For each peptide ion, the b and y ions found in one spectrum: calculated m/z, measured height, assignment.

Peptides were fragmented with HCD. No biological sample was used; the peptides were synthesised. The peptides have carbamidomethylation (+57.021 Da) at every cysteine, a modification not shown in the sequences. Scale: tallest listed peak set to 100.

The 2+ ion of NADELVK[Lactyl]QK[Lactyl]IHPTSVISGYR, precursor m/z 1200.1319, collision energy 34
175.119 11 y1
186.087 11 b2
301.114 6 b3
338.182 2 y2
395.204 5 y3
430.157 24 b4
482.236 11 y4
543.241 22 b5
595.320 9 y5
642.309 11 b6
694.388 4 y6
715.394 2 y12++
779.423 3 y13++
781.420 5 y7
842.425 7 b7
879.481 8 y14++
882.468 4 y8
929.015 2 y15++
970.484 5 b8
979.521 100 y9
985.557 2 y16++
1050.078 2 y17++
1116.580 67 y10
1170.600 8 b9
1229.664 29 y11
1283.684 2 b10
1420.743 8 b11
1429.780 22 y12
1557.838 17 y13
1757.954 16 y14
1857.023 6 y15
1970.107 1 y16

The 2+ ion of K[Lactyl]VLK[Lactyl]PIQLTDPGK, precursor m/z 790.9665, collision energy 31
147.113 13 y1
204.134 6 y2
300.192 79 b2
301.187 74 y3
413.276 56 b3
416.214 9 y4
436.248 1 y8++
476.297 1 b7++
484.774 4 y9++
517.262 13 y5
532.839 1 b8++
584.832 4 y10++
613.392 19 b4
630.346 10 y6
641.374 1 y11++
758.404 8 y7
823.529 2 b6
871.488 4 y8
951.587 2 b7
968.541 100 y9
1064.671 1 b8
1165.719 1 b9
1168.657 22 y10
1280.746 1 b10
1281.741 21 y11
1380.810 2 y12

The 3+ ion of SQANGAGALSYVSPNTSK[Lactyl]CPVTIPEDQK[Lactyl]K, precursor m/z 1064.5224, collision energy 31
147.113 7 y1
216.098 8 b2
287.135 3 b3
347.229 9 y2
408.709 3 y6++
475.287 3 y3
529.237 3 b6
586.258 2 b7
590.314 5 y4
613.835 2 y10++
693.850 4 y11++
770.379 3 b9
793.908 2 y12++
816.410 100 y6
887.948 1 y14++
903.437 2 b18++
929.494 27 y7
1020.474 3 b11
1030.542 14 y8
1037.012 1 y17++
1119.543 8 b12
1206.575 1 b13
1226.663 21 y10
1303.628 1 b14
1332.165 1 y23++
1396.195 2 y25++
1518.718 1 b16

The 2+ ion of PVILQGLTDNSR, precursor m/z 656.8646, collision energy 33
175.119 23 y1
197.128 100 b2
310.213 58 b3
353.180 5 y6++
376.194 20 y3
423.297 9 b4
445.720 3 y8++
491.221 6 y4
592.269 15 y5
705.353 7 y6
762.374 72 y7
890.433 63 y8
1003.517 81 y9
1116.601 62 y10
1215.669 11 y11

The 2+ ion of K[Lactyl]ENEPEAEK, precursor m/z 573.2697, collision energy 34
147.113 11 y1
276.155 15 y2
330.166 2 b2
444.209 1 b3
476.235 16 y4
573.288 100 y5
999.427 2 b8

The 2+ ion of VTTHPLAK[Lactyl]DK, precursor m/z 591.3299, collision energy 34
147.113 5 y1
201.123 4 b2
262.140 6 y2
302.171 1 b3
372.219 3 y6++
439.230 10 b4
440.748 15 y7++
462.256 8 y3
491.272 5 y8++
518.277 1 b9++
533.293 11 y4
536.283 1 b5
541.796 9 y9++
646.377 7 y5
649.367 1 b6
720.404 3 b7
743.430 100 y6
880.489 8 y7
920.520 2 b8
981.536 9 y8
1035.547 4 b9
1082.584 2 y9

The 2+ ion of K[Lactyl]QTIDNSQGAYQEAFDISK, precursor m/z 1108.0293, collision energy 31
147.113 12 y1
234.145 43 y2
329.182 100 b2
347.229 8 y3
430.230 90 b3
462.256 38 y4
543.314 3 b4
586.285 3 y10++
609.324 28 y5
658.341 18 b5
678.825 4 y12++
680.361 22 y6
772.384 11 b6
809.404 25 y7
859.416 13 b7
987.474 2 b8
1100.526 37 y9
1171.563 15 y10
1228.584 34 y11
1356.643 9 y12
1406.655 3 b12
1443.675 18 y13
1535.697 2 b13
1557.718 20 y14
1672.745 13 y15
1785.829 6 y16
1886.877 1 y17

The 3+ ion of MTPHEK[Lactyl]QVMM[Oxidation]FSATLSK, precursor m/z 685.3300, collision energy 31
147.113 65 y1
233.095 38 b2
234.145 57 y2
347.229 18 y3
398.687 3 b6++
448.277 8 y4
450.728 22 y8++
462.716 47 b7++
467.207 9 b4
516.249 39 y9++
519.314 17 y5
577.770 38 b9++
596.250 51 b5
606.346 85 y6
651.288 10 b10++
753.414 100 y7
796.366 30 b6
862.921 7 y14++
900.450 45 y8
911.447 24 y15++
924.424 92 b7
954.439 3 b16++
961.971 8 y16++
1023.493 50 b8
1031.490 26 y9
1130.558 29 y10
1154.533 40 b9
1301.569 3 b10

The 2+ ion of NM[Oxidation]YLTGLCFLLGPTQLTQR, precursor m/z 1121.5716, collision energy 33
175.119 26 y1
262.086 100 b2
303.178 7 y2
404.225 11 y3
425.149 51 b3
517.309 8 y4
538.233 6 b4
843.468 32 y7
900.490 90 y8
1013.574 45 y9
1126.658 29 y10
1273.726 24 y11
1603.862 9 y14

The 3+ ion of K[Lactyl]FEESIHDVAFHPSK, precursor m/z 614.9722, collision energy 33
147.113 46 y1
234.145 23 y2
331.198 100 y3
348.192 22 b2
450.732 5 y8++
468.257 6 y4
472.230 5 b7++
477.234 11 b3
519.262 32 y9++
529.743 19 b8++
575.804 4 y10++
579.277 6 b9++
606.277 3 b4
614.796 11 b10++
615.325 45 y5
619.320 15 y11++
683.841 13 y12++
686.362 16 y6
748.362 47 y13++
785.430 18 y7
821.897 31 y14++
900.457 43 y8
1037.516 32 y9
1058.479 4 b8
1150.600 5 y10
1228.584 11 b10
1375.653 10 b11

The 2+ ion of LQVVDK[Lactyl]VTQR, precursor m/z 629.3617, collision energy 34
175.119 21 y1
242.150 66 b2
303.178 4 y2
341.218 15 b3
404.225 13 y3
503.294 9 y4
703.410 26 y5
818.437 49 y6
917.505 61 y7
1016.573 100 y8
1144.632 3 y9

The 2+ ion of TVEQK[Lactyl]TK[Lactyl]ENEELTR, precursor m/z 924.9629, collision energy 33
175.119 20 y1
201.123 28 b2
276.167 19 y2
330.166 14 b3
389.251 16 y3
458.225 19 b4
518.293 16 y4
647.336 9 y5
658.341 7 b5
696.354 6 y10++
761.379 36 y6
890.421 48 y7
1090.537 55 y8
1191.585 100 y9
1391.701 49 y10
1519.760 13 y11
1648.802 15 y12

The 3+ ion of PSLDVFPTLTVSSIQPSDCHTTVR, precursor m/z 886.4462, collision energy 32
175.119 12 y1
185.092 13 b2
274.187 10 y2
413.203 74 b4
476.283 1 y4
512.271 26 b5
536.746 25 y9++
613.342 18 y5
659.340 18 b6
744.349 4 y13++
756.393 4 b7
773.372 10 y6
857.440 2 b8
888.399 6 y7
951.473 7 y17++
999.999 4 y18++
1071.572 20 b10
1072.484 100 y9
1200.543 28 y10
1313.627 25 y11
1400.659 25 y12
1487.691 16 y13
1586.759 5 y14

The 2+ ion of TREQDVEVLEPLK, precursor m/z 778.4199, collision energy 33
147.113 33 y1
260.197 12 y2
357.250 60 y3
429.701 5 b7++
479.235 6 b8++
486.292 7 y4
535.777 4 b9++
599.376 5 y5
630.284 13 b5
729.353 8 b6
858.395 29 b7
926.556 7 y8
957.464 29 b8
1070.548 23 b9
1199.590 100 b10
1409.727 10 b12